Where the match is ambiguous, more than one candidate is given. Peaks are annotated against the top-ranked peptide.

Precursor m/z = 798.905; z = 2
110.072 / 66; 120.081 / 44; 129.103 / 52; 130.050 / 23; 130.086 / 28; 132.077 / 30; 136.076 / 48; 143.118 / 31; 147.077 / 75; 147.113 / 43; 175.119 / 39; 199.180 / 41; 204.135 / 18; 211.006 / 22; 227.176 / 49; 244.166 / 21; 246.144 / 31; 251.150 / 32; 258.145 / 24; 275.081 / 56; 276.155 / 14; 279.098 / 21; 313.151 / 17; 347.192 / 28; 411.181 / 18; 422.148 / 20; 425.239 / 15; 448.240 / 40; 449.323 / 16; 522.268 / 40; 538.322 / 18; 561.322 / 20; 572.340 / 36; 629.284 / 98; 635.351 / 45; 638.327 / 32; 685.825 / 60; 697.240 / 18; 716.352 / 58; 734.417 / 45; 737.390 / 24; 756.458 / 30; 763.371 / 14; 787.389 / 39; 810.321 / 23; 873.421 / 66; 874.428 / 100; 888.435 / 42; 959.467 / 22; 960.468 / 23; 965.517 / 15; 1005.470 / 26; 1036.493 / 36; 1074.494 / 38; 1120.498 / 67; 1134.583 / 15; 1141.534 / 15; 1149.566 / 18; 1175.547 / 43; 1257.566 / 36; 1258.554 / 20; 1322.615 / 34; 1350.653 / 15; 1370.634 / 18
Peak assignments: y11^2+ = 629.284 | y10 = 1120.498 | imm. H = 110.072 | y8-17 = 873.421 | y12^2+ = 685.825 | y1-18 = 129.103 | b2 = 227.176 | y1 = 147.113 | a2 = 199.180 | y4 = 448.240 | b9 = 1036.493 | y11 = 1257.566 | y1-17 = 130.086 | y3 = 347.192 | y9 = 1005.470 | y2-18 = 258.145 | y5 = 561.322 | y12 = 1370.634 | b10 = 1149.566 | y2 = 276.155
First choice: LILHDDDVDITAEK (confidence 90%)
Modifications: none | Intensity explained: 38% | Backbone bonds with an ion: 9 of 13 | Peptide ends: one end was not made by the enzyme | Stretches of unproven order: D6-D9

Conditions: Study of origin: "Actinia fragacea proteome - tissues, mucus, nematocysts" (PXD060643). Derived from Actinia fragacea. The sample: extract: SDT buffer protein extract, trypsin digest. The proteins had been digested by trypsin. The spectra come from Q Exactive HF, and fragmentation was by HCD.